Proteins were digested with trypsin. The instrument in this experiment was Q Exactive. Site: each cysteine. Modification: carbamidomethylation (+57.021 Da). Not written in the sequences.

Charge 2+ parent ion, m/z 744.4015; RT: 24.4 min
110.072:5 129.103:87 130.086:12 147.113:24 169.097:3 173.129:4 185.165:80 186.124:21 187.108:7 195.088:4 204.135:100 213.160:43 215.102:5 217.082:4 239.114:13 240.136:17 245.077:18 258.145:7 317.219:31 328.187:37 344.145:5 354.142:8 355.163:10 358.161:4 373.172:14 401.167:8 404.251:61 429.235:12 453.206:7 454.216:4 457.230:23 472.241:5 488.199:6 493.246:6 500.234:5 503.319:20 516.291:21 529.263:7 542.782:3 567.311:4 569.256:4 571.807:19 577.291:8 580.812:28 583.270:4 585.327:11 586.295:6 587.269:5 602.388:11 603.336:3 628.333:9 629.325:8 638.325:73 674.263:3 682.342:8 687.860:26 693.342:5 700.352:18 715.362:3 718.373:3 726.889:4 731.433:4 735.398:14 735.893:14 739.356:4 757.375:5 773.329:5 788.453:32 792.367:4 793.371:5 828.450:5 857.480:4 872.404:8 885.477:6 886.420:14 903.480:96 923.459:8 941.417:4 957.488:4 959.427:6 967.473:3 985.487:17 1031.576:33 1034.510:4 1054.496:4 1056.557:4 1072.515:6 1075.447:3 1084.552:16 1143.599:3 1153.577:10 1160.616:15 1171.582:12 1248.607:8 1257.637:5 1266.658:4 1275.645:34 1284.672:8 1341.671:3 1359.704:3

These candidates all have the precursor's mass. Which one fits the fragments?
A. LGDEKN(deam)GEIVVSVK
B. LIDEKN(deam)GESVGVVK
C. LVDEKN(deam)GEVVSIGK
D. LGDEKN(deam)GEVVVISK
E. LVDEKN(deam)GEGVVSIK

C fits best.

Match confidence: 99%
Ions assigned: [(129.103, "y1-H2O"), (130.086, "y1-NH3"), (147.113, "y1"), (185.165, "a2"), (186.124, "y2-H2O"), (187.108, "y2-NH3"), (204.135, "y2"), (213.160, "b2"), (215.102, "int. VD"), (217.082, "int. DE-CO"), (240.136, "int. EK-H2O"), (245.077, "int. DE"), (258.145, "int. EK"), (317.219, "y3"), (328.187, "b3"), (344.145, "int. VDE"), (355.163, "int. DEK-H2O"), (373.172, "int. DEK"), (401.167, "int. N(deam)GEV"), (404.251, "y4"), (429.235, "a4"), (457.230, "b4"), (472.241, "int. VDEK"), (488.199, "int. DEKN(deam)"), (493.246, "b9++"), (503.319, "y5"), (516.291, "y10++"), (542.782, "b10++"), (567.311, "b5-H2O"), (571.807, "y11-H2O++"), (577.291, "b11-H2O++"), (580.812, "y11++"), (585.327, "b5"), (586.295, "b11++"), (602.388, "y6"), (629.325, "y12-H2O++"), (638.325, "y12++"), (682.342, "b6-H2O"), (687.860, "y13++"), (700.352, "b6"), (731.433, "y7"), (735.398, "prec-H2O++"), (735.893, "prec-NH3++"), (739.356, "b7-H2O"), (757.375, "b7"), (788.453, "y8"), (885.477, "y9-H2O"), (886.420, "b8"), (903.480, "y9"), (957.488, "a9"), (967.473, "b9-H2O"), (985.487, "b9"), (1031.576, "y10"), (1056.557, "a10"), (1084.552, "b10"), (1143.599, "y11-NH3"), (1153.577, "b11-H2O"), (1160.616, "y11"), (1171.582, "b11"), (1257.637, "y12-H2O"), (1266.658, "b12-H2O"), (1275.645, "y12"), (1284.672, "b12")]